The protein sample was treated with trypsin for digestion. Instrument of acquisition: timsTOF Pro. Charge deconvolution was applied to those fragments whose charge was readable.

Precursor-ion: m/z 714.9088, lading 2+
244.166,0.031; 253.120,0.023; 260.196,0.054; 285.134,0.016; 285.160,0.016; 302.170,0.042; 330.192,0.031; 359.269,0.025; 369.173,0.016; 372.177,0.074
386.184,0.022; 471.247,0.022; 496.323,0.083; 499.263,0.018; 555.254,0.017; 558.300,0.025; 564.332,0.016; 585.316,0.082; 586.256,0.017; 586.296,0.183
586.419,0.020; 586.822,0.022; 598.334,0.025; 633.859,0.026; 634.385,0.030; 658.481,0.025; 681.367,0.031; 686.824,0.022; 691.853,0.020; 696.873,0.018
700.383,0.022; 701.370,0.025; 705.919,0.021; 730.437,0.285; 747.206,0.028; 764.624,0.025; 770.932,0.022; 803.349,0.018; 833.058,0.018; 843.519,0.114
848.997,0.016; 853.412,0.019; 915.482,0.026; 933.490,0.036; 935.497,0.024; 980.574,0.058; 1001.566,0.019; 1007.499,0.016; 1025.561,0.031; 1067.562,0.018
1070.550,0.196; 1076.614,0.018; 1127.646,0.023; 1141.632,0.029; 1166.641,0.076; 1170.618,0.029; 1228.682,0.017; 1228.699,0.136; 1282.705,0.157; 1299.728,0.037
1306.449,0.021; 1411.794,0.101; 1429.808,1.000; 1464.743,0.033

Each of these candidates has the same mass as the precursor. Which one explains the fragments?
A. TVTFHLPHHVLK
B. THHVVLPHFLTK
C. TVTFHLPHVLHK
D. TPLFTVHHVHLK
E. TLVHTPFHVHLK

Final answer: A, TVTFHLPHHVLK.

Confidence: 0.99
Ion assignments: y6+ (730.44) | b9+ (1070.55) | b5+ (586.30) | b11+ (1282.71) | y10+ (1228.70) | y7+ (843.52) | y4+ (496.32) | b10++ (585.32) | int(PHH) (372.18) | y8+ (980.57) | y2+ (260.20) | b3+ (302.17) | b8+ (933.49) | b6-H2O+ (681.37) | b8-H2O+ (915.48) | y3+ (359.27) | a5+ (558.30) | y9+ (1127.65) | int(TFH) (386.18) | int(PHHV) (471.25) | int(TFHL) (499.26) | y9++ (564.33) | int(FH) (285.13)